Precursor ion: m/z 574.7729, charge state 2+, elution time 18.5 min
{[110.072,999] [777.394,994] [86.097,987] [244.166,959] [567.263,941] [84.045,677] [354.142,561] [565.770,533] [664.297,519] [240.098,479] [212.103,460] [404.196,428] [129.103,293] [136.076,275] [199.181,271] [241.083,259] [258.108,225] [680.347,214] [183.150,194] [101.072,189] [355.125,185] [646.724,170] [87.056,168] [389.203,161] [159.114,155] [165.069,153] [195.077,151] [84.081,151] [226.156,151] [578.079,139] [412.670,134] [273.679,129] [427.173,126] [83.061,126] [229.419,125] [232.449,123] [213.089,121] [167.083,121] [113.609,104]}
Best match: QENPIYC(cam)PK, confident
PTMs: carbamidomethylation on C7; Formula: C50H77N13O16S; Monoisotopic mass: 1147.5332 Da; Error: -1.7 ppm; Explained intensity: 71%; Bond coverage: 6 of 8; Precursor neutral mass: 1147.531 Da; Residues whose order the peaks leave open: Q1-E2, P8-K9
Peak annotations: y6 = 777.394; Imm-L/I = 86.097; y2 = 244.166; y4 = 567.263; Imm-E-H2O = 84.045; b3-H2O = 354.142; parent-H2O 2+ = 565.770; b2-H2O = 240.098; internal NP = 212.103; y3 = 404.196; y1-H2O = 129.103; Imm-Y = 136.076; b2-NH3 = 241.083; b2 = 258.108; y5 = 680.347; a1 = 101.072; b3-NH3 = 355.125; Imm-N = 87.056; y6 2+ = 389.203; Imm-K-NH3 = 84.081; y2-H2O = 226.156

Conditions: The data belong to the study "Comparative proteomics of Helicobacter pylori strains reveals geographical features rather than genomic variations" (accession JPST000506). The sample: organism: Helicobacter pylori. Cleavage enzyme: trypsin.